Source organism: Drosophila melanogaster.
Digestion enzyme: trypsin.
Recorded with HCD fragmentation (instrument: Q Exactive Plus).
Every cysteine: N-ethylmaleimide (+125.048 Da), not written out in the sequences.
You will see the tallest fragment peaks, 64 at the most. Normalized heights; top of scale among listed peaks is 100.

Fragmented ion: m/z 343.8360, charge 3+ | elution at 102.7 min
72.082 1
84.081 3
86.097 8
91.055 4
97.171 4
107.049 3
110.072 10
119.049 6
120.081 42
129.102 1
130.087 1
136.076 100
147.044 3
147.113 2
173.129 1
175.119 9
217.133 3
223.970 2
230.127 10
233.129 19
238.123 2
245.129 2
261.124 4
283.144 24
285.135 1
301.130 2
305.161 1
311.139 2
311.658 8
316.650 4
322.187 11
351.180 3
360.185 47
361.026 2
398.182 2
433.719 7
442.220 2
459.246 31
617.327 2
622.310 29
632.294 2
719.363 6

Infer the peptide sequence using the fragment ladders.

The uncharged mass of the precursor at m/z 343.8360 (3+) is 1028.486 Da.

The y series is read from the C-terminus and starts from water plus a proton (19.018):
y1 175.119: +156.101 = R
y2 322.187: +147.068 = F
y3 459.246: +137.059 = H
y4 622.310: +163.064 = Y
y5 719.363: +97.053 = P
Interval from the last y ion to the full peptide (MH+): 310.13 = perhaps F + Y (order unknown)

Result: <310.13>PYHFR, incomplete where a mass is shown.

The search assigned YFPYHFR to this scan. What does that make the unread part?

310.13: YF, 310.132 by calculation
Its calculated mass is 1028.487 Da, and the precursor gives 1028.486.

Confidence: 99%
Labelled peaks:
110.072,Imm-H
120.081,Imm-F
136.076,Imm-Y
175.119,y(1)
217.133,int(FP-CO)
230.127,y(3)++
233.129,int(PY-CO)
245.129,int(FP)
261.124,int(PY)
283.144,a(2)
285.135,int(HF)
301.130,int(YH)
305.161,y(2)-NH3
311.139,b(2)
311.658,y(4)++
322.187,y(2)
360.185,y(5)++
398.182,int(PYH)
433.719,y(6)++
442.220,y(3)-NH3
459.246,y(3)
622.310,y(4)
719.363,y(5)